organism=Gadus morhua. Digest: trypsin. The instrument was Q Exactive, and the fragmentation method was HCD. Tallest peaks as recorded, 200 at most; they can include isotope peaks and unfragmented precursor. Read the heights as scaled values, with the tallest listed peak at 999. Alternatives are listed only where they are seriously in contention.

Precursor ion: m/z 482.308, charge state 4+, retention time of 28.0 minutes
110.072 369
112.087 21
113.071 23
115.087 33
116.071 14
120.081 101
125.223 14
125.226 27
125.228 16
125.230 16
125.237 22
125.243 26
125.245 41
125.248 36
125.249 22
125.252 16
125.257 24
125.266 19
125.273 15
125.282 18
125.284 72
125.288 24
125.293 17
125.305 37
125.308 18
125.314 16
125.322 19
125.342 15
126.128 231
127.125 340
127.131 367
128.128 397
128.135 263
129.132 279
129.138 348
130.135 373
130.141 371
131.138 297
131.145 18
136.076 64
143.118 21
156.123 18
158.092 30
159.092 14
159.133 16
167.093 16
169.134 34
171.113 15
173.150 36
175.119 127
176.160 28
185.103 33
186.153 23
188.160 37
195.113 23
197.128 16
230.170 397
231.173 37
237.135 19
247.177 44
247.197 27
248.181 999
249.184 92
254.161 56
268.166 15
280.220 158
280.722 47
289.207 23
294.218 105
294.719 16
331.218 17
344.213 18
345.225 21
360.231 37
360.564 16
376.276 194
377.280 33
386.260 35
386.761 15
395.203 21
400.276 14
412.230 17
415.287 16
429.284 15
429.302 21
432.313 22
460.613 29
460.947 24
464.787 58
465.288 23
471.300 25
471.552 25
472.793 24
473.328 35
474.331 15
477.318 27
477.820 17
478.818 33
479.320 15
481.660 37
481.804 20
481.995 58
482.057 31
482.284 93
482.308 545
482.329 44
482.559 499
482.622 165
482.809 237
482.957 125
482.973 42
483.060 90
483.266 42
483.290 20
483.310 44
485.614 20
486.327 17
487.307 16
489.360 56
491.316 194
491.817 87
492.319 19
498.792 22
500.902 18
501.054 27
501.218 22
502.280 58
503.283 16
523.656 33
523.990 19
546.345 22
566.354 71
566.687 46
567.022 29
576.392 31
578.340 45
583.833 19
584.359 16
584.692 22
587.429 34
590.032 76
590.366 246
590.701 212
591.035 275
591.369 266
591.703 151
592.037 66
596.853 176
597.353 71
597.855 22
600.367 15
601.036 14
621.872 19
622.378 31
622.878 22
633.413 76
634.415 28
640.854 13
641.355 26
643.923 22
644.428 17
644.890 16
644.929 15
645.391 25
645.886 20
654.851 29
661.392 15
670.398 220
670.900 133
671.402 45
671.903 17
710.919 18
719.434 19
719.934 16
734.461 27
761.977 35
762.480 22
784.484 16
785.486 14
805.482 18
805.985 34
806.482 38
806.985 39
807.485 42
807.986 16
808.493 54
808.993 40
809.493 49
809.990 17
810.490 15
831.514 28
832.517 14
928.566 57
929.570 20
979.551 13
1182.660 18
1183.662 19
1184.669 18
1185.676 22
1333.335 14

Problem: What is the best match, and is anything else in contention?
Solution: [TMT6plex]-K[TMT6plex]PSARPPTGSLK[TMT6plex]
Estimated probability: 0.99

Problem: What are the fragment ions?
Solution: 376.28 y(1), 489.36 y(2), 576.39 y(3), 633.41 y(4), 734.46 y(5), 831.51 y(6), 928.57 y(7), 464.79 y(7)²⁺, 621.87 y(10)²⁺, 670.40 y(11)²⁺, 587.43 b(1), 294.22 b(1)²⁺, 386.26 b(3)²⁺, 719.43 b(10)²⁺, 661.39 y(11)-H2O²⁺, 491.32 b(5)-NH3²⁺, 710.92 b(10)-NH3²⁺, 482.31 prec⁴⁺, 112.09 immonium R-NH3, 230.17 intact tag, 126.13 reporter, 127.13 reporter, 127.13 reporter, 128.13 reporter, 128.14 reporter, 129.13 reporter, 129.14 reporter, 130.14 reporter, 130.14 reporter, 131.14 reporter, 131.15 reporter, 231.17 intact tag iso1, 294.72 b(1)²⁺ iso1, 377.28 y(1) iso1, 386.76 b(3)²⁺ iso1, 465.29 y(7)²⁺ iso1, 482.56 prec⁴⁺ iso1, 482.81 prec⁴⁺ iso2, 483.06 prec⁴⁺ iso3, 491.82 b(5)-NH3²⁺ iso1, 492.32 b(5)-NH3²⁺ iso2, 634.42 y(4) iso1, 670.90 y(11)²⁺ iso1, 671.40 y(11)²⁺ iso2, 671.90 y(11)²⁺ iso3, 719.93 b(10)²⁺ iso1, 832.52 y(6) iso1, 929.57 y(7) iso1

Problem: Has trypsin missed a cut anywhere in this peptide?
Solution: Zero.